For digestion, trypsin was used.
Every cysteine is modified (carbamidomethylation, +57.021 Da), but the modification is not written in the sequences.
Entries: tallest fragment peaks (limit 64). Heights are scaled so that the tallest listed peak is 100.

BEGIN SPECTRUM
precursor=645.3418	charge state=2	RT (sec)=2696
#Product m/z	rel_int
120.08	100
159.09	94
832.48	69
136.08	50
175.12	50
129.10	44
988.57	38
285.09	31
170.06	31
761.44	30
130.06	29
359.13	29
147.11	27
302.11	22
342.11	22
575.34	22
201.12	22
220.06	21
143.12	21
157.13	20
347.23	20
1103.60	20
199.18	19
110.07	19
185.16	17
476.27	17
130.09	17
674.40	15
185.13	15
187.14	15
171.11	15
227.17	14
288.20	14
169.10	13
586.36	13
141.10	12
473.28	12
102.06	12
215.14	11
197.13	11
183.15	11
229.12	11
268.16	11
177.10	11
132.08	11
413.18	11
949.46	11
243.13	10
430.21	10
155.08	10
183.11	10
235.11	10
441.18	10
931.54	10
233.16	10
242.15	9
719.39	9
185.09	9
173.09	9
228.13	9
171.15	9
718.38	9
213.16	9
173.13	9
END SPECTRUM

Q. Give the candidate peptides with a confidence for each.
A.
1) WDGVASVVESLK (secure)

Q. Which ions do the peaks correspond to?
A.
y1	147.11
y3	347.23
y4	476.27
y5	575.34
y6	674.40
y7	761.44
y8	832.48
y9	931.54
y10	988.57
y11	1103.60
b2	302.11
b3	359.13
y1-H2O	129.10
y1-NH3	130.09
int. GVA	228.13
immonium E	102.06
immonium W	159.09

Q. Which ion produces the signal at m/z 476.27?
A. m/z: 476.27 | Ion: y4 | Description: the last 4 residues (ESLK), charge 1+

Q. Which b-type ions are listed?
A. b2 and b3.